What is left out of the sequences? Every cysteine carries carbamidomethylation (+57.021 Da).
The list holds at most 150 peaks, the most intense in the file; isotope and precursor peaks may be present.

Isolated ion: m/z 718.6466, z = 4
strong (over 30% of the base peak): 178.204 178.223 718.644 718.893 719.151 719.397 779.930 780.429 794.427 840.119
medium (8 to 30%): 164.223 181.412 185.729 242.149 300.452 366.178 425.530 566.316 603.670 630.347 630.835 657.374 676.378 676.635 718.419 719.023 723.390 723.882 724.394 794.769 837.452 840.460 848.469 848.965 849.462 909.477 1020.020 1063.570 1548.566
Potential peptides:
  GLALHDILTEIHLFVHRVDFPSSVR	tentative
Assigned peaks: 723.390 (y(12)++) | 779.930 (y(13)++) | 848.469 (y(14)++) | 603.670 (y(15)+++) | 242.149 (b(3)) | 1063.570 (b(10)) | 657.374 (b(12)++) | 718.644 (precursor++++) | 366.178 (int(LHD)) | 718.893 (precursor++++ iso1) | 780.429 (y(13)++ iso1) | 848.965 (y(14)++ iso1) | 849.462 (y(14)++ iso2)

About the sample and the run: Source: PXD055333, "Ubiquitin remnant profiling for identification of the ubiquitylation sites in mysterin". Sample species: Homo sapiens. The sample: strain: HEK293T; material: cells; genotype: mysterin RING finger and RZ finger mutant (H4014N/H4509A) overexpression; extract: K-ε-GG ubiquitin remnant peptide enrichment. Digestion protease: trypsin. Spectra from Orbitrap Fusion Lumos, fragmentation method HCD.